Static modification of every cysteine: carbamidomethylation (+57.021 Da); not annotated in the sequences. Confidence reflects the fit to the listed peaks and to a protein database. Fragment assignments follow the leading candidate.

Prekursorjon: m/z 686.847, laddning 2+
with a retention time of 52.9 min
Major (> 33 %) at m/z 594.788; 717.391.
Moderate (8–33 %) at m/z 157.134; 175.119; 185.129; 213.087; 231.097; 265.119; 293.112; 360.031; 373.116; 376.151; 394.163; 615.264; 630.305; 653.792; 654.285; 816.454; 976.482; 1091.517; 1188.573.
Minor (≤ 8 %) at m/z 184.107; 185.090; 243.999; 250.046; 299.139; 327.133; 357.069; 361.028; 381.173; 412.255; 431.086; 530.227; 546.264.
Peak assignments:
175.119	y1+
717.391	y6+
816.454	y7+
976.482	y8+
1091.517	y9+
546.264	y9++
1188.573	y10+
594.788	y10++
630.305	y11++
185.129	b2+
157.134	a2+
185.090	int. PD-CO
213.087	int. PD
373.116	int. PDC
Assignment: LAPDCVGEEVKR (99%)
Modified residues: only the fixed ones
Formula: C57H97N17O20S
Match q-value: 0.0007
Neutral mass: 1371.679 Da
Order not shown by the fragments: G7-K11

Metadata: Biological source: Aquifex aeolicus. Sample details: strain: VF5; material: cells; medium: SME mineral medium with thiosulfate under H2/CO2; time: late exponential phase; extract: total protein extract (5% SDS), S-Trap digestion. The enzyme used for digestion was trypsin. The peptide ions were fragmented by HCD; the mass spectrometer was Q Exactive.